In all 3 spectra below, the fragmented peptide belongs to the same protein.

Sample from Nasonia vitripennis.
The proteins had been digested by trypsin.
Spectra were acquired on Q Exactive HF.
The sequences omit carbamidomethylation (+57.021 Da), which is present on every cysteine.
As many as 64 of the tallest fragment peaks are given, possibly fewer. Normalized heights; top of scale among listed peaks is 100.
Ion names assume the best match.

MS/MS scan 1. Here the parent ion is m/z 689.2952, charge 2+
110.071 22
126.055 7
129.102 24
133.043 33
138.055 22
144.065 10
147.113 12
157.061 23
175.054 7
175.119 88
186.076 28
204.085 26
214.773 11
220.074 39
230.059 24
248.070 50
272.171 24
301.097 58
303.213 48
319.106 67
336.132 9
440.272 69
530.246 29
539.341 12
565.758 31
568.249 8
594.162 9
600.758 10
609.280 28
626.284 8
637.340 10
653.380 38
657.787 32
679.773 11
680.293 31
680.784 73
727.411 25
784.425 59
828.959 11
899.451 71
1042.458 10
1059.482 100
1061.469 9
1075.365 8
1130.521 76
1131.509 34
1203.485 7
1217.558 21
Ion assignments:
m/z 175.119: y1+ +R
m/z 303.213: y2+ +K
m/z 440.272: y3+ +H
m/z 539.341: y4+ +V
m/z 653.380: y5+ +N
m/z 784.425: y6+ +M
m/z 899.451: y7+ +D
m/z 1059.482: y8+ +C
m/z 530.246: y8++
m/z 1130.521: y9+ +A
m/z 565.758: y9++
m/z 1217.558: y10+ +S
m/z 609.280: y10++
m/z 248.070: b2+ +CS
m/z 319.106: b3+ +A
m/z 594.162: b5+ +CD
m/z 1075.365: b9+
m/z 1203.485: b10+ +K
m/z 1042.458: y8-NH3+
m/z 600.758: y10-NH3++
m/z 230.059: b2-H2O+
m/z 301.097: b3-H2O+
m/z 133.043: a1+
m/z 220.074: a2+
m/z 680.293: p-H2O++
m/z 680.784: p-NH3++
m/z 110.071: imm(H)
Proposed peptide: CSACDMNVHKR
Certainty: confident, 99%

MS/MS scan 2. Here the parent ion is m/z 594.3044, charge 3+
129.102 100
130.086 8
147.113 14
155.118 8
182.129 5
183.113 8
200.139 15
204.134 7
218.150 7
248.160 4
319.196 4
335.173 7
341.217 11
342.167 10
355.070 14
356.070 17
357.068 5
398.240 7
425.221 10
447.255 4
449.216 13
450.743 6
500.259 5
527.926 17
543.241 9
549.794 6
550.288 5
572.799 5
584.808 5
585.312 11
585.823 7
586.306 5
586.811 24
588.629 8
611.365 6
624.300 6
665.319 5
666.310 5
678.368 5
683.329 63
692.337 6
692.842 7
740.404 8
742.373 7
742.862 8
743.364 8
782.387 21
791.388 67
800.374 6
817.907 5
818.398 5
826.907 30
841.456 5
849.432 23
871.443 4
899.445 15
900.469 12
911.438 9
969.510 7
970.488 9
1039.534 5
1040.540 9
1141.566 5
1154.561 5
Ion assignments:
m/z 147.113: y1+ +K
m/z 204.134: y2+ +G
m/z 335.173: y3+ +M
m/z 449.216: y4+ +N
m/z 683.329: y6+ +PH
m/z 342.167: y6++
m/z 911.438: y8+ +EV
m/z 1039.534: y9+ +K
m/z 1154.561: y10+ +D
m/z 692.337: y12++ +TQ
m/z 742.862: y13++ +T
m/z 791.388: y14++ +P
m/z 527.926: y14+++
m/z 826.907: y15++ +A
m/z 200.139: b2+ +KA
m/z 398.240: b4+ +PT
m/z 742.373: b7+ +TQD
m/z 500.259: b9++ +KE
m/z 549.794: b10++ +V
m/z 817.907: b15++
m/z 129.102: y1-H2O+
m/z 130.086: y1-NH3+
m/z 818.398: y15-NH3++
m/z 182.129: b2-H2O+
m/z 183.113: b2-NH3+
m/z 588.629: p-NH3+++
m/z 543.241: PTTQD internal
m/z 692.842: y12++ 13C
m/z 743.364: y13++ 13C
Proposed peptide: KAPTTQDKEVPHNMGK
Certainty: confident, 99%

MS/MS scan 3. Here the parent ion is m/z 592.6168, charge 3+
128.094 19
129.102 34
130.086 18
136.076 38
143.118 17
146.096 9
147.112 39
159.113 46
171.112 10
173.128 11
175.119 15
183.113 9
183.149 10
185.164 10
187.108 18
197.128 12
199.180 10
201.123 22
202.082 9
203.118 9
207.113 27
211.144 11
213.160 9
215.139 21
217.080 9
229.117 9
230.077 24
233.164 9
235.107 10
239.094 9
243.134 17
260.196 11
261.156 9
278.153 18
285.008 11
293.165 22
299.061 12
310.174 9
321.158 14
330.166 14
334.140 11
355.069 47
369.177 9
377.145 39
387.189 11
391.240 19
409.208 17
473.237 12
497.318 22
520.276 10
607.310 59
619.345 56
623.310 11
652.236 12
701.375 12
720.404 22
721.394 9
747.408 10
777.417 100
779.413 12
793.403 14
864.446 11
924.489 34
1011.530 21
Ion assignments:
m/z 147.112: y1+ +K
m/z 278.153: y2+ +M
m/z 391.240: y3+ +L
m/z 520.276: y4+ +E
m/z 607.310: y5+ +S
m/z 720.404: y6+ +I
m/z 777.417: y7+ +G
m/z 924.489: y8+ +F
m/z 1011.530: y9+ +S
m/z 230.077: b2+ +ND
m/z 377.145: b3+ +F
m/z 652.236: b6+ +MGS
m/z 129.102: y1-H2O+
m/z 130.086: y1-NH3+
m/z 202.082: a2+
m/z 330.166: ISE internal
m/z 387.189: GISE internal
Proposed peptide: NDFMGSLSFGISELMK
Certainty: confident, 99%

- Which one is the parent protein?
  Protein kinase C (100116629, A0A7M7LQG2).

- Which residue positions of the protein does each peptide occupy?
  CSACDMNVHKR (139-149), NDFMGSLSFGISELMK (259-274), KAPTTQDKEVPHNMGK (321-336).

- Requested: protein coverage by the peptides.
  Covered residues: 43/674 (6%).